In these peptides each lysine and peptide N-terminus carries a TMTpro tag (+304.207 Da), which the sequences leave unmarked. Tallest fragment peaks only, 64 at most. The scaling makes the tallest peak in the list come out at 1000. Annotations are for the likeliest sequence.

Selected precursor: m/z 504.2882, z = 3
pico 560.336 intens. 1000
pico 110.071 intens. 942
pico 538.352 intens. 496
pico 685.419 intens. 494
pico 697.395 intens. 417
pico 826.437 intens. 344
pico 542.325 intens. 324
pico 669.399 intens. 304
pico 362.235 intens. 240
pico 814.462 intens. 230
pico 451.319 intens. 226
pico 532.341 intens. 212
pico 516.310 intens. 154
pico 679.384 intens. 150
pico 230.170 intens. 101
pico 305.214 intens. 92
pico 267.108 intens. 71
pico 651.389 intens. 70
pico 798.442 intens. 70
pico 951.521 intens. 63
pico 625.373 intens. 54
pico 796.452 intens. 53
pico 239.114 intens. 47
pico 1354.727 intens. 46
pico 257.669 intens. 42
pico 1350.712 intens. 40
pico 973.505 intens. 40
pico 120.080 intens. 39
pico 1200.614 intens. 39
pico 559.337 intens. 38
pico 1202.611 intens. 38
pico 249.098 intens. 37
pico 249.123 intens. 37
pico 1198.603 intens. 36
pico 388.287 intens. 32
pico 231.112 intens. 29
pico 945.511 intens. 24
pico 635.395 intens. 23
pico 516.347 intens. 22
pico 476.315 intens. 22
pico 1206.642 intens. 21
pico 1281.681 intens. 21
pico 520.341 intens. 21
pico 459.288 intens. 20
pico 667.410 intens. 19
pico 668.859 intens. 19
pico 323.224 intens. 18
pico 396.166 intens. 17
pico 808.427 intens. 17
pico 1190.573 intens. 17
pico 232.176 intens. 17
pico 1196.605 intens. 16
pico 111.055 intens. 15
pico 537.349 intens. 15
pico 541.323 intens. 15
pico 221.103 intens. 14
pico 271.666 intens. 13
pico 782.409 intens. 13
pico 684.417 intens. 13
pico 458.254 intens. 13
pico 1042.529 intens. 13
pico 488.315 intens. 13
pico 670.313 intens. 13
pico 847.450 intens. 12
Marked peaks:
b3 560.336
immonium H 110.071
y2 538.352
y3 685.419
b4 697.395
b5 826.437
b3-H2O 542.325
a4 669.399
b1 362.235
y4 814.462
y1 451.319
a3 532.341
b4-H2O 679.384
whole tag 305.214
HE internal 267.108
a5 798.442
y5 951.521
y4-H2O 796.452
TH internal 239.114
b6 973.505
immonium F 120.080
HE-H2O internal 249.098
a6 945.511
y2-H2O 520.341
b2 459.288
y3-H2O 667.410
b5-H2O 808.427
TH-H2O internal 221.103
b7-H2O 1042.529
Peptide matches:
  GPTHEFSK: 0.99
Formula: C56[13C]14H109N13[15N]4O19
Calculated mass: 1509.8437 Da
Matched intensity: 84%
Backbone bonds with an ion: 7 of 7
Precursor neutral mass: 1509.843 Da
Order not fixed by the main ion series: none

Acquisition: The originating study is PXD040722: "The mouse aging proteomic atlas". The sample is from Mus musculus. Experimental condition: strain: C57BL/6J; genotype: wild type; mixed in run: ages 6, 15, 24 and 30 months. The sample was digested using trypsin. Acquired on Orbitrap Fusion Lumos.